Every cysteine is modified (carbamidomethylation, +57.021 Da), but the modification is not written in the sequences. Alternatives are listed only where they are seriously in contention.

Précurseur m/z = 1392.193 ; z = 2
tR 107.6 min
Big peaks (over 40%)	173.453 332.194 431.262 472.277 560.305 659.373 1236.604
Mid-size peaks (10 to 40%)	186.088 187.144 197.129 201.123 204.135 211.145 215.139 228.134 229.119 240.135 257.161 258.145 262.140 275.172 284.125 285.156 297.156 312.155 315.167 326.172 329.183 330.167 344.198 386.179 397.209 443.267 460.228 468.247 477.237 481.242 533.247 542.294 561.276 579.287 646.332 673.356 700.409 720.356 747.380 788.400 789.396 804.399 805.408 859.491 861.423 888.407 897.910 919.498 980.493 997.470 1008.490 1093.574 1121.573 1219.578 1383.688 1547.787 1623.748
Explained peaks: {"int(GQ)": 186.09, "int(LT-28)": 187.14, "int(LT-18)": 197.13, "int(LS)": 201.12, "int(LT)": 215.14, "int(LD)": 229.12, "y2-18": 257.16, "y2-17": 258.15, "y2": 275.17, "int(VGQ)": 285.16, "y3-17": 315.17, "int(LTGG)": 329.18, "y3": 332.19, "b3": 386.18, "y4": 431.26, "int(DFLT)": 477.24, "b4": 533.25, "y5-18": 542.29, "y5": 560.31, "b5": 646.33, "y6": 659.37, "b6": 747.38, "b7": 804.40, "y8": 859.49, "b8": 861.42, "b17-17^2": 897.91, "a9": 980.49, "b19-18^2": 997.47, "b9": 1008.49, "a10": 1093.57, "b10": 1121.57, "b11-17": 1219.58, "b11": 1236.60, "prec-17^2": 1383.69, "y15": 1547.79, "b15": 1623.75}
Possible identities:
1) RNDFLTGGFLDGTNDSTLSIVEVGQK [0.99]
PTMs: none | Formula: C120H191N33O43 | Calculated monoisotopic mass: 2782.3774 Da | Explained intensity: 64% | Cleavages seen: 16 of 25 | Protein's organism: Fusobacterium nucleatum

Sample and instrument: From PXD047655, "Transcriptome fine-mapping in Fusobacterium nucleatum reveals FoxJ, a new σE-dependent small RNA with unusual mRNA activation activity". Organism of origin: Fusobacterium nucleatum subsp. nucleatum ATCC 23726. Conditions of this sample: strain: ATCC 23726; material: cells; genome: NZ_CP028109.1. The protein sample was treated with trypsin for digestion. Instrument: Orbitrap Fusion (fragmentation by HCD).